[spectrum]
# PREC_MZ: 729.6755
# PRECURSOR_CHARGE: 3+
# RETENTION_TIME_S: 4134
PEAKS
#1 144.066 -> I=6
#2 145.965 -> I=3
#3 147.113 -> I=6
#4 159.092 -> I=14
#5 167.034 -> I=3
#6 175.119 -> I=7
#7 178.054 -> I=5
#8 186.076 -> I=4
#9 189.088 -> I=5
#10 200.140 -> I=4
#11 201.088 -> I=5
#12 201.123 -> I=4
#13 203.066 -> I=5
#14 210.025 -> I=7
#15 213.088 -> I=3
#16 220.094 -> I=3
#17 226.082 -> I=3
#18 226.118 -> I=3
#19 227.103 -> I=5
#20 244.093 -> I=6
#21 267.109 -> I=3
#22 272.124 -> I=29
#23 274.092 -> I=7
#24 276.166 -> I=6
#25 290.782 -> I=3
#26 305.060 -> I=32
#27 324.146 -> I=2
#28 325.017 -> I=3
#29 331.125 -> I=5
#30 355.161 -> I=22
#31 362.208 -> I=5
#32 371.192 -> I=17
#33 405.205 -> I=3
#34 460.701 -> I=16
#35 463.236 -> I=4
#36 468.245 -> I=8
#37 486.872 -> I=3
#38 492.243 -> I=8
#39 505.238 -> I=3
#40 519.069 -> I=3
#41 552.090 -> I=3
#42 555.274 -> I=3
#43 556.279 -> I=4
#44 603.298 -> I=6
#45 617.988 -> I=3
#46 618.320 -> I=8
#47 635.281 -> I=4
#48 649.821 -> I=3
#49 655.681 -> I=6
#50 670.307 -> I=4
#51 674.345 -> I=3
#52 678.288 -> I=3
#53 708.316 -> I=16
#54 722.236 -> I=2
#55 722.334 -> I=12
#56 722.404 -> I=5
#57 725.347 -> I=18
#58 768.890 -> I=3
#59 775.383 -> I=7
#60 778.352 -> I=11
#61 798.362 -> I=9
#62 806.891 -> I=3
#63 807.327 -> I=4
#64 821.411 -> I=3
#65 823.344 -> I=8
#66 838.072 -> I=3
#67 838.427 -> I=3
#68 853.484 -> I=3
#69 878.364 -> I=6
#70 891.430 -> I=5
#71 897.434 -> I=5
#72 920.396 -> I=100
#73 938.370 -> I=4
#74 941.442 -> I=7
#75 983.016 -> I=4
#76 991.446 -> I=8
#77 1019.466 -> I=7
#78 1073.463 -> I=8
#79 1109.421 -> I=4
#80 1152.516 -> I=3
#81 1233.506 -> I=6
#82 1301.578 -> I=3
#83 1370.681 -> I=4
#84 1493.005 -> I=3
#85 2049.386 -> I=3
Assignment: [Carbamidomethyl]-VDVPAADLSDQVPDTDSETR
Reliability: 70%
Neutral mass: 2186.005 Da
Marked peaks: y8 920.396; b2 272.124; int. PAAD 355.161; b7 725.347; b3 371.192; y6 708.316; y8 2+ 460.701; b4 468.245; y4 492.243; y7 823.344; y9 1019.466; y1 175.119; y2 276.166; int. SDQ 331.125; b8 838.427; int. PAADLS 555.274; y3 405.205

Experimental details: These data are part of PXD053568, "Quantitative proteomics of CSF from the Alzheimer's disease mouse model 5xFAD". The sample was sourced from Mus musculus. Sample conditions: material: cerebrospinal fluid. Digestion protease: trypsin. Mass spectrometer Q Exactive HF, fragmentation HCD.